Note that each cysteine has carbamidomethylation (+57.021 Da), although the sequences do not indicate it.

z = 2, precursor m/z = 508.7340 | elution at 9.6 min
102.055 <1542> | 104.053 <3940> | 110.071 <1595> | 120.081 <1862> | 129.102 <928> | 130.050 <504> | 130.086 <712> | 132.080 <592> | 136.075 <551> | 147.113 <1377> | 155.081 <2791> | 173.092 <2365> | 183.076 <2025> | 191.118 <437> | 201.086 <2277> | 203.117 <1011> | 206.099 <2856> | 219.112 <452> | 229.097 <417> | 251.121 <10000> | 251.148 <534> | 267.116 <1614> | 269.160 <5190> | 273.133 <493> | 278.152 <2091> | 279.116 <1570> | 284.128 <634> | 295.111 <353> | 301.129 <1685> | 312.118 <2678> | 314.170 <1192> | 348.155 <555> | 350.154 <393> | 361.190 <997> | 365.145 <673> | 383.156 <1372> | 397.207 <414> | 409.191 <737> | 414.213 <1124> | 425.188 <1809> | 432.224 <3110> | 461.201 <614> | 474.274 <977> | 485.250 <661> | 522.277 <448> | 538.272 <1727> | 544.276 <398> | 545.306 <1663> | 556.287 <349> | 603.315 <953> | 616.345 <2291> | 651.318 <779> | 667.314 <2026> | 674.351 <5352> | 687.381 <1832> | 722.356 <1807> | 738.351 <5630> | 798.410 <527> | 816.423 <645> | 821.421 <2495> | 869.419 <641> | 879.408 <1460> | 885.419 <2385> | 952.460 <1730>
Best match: MFAEIM(+15.99)MK [95%]
Formula: C44H73N9O12S3
Monoisotopic mass: 1015.4541 Da
Precursor mass error: -0.6 ppm
Matched intensity: 48%
Cleavages seen: 7 of 7
Observed mass: 1015.453 Da
Explained peaks: immonium E = 102.055; immonium M = 104.053; immonium F = 120.081; y1-H2O+ = 129.102; y1-NH3+ = 130.086; y1+ = 147.113; a2+ = 251.121; y2+ = 278.152; b2+ = 279.116; internal-AEI = 314.170; internal-FAE = 348.155; b3+ = 350.154; y3-CH4SO+ = 361.190; y3+ = 425.188; y4-CH4SO+ = 474.274; y4+ = 538.272; y5-CH4SO+ = 603.315; y5+ = 667.314; y6-CH4SO+ = 674.351; y6+ = 738.351; y7-CH4SO+ = 821.421; y7+ = 885.419

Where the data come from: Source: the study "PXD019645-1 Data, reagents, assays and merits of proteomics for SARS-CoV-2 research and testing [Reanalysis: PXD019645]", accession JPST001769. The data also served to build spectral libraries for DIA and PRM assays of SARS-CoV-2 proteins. Protease used: trypsin. The instrument in this experiment was Orbitrap Fusion Lumos.